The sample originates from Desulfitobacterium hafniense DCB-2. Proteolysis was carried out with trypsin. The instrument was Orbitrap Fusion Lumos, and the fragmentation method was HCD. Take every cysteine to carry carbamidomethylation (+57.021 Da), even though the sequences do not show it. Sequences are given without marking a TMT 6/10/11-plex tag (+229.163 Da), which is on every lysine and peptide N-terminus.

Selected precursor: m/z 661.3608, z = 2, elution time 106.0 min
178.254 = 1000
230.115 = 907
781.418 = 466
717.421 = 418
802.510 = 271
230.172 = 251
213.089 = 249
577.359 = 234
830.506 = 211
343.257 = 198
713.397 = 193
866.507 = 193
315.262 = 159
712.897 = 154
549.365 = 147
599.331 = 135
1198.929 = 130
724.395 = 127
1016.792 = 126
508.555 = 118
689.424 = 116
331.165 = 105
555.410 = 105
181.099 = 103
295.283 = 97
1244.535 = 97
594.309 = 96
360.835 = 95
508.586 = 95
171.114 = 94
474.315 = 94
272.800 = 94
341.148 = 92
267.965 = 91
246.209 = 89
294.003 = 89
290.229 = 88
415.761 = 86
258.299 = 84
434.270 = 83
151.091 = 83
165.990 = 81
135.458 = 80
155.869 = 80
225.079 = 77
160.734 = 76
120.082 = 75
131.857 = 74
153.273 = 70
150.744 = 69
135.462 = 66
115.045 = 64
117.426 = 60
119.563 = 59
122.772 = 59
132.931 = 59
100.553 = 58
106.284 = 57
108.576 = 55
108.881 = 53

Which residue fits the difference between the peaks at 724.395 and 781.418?
The gap equals 57.023 and corresponds to glycine (G), which has a residue mass of 57.021.

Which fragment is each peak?
imm F: 120.082
y2-NH3+: 213.089
y2+: 230.115
whole tag: 230.172
a1+: 315.262
y3+: 331.165
b1+: 343.257
a3+: 549.365
b3+: 577.359
b5-CH4SO+: 717.421
b4+: 724.395
b5+: 781.418
b6-CH4SO+: 830.506

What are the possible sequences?
LSFM(+15.99)GLPTPN
Est. probability: 0.98

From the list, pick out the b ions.
b1, b3, b4 and b5.

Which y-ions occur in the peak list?
y2 and y3.

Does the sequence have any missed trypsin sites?
The peptide contains none.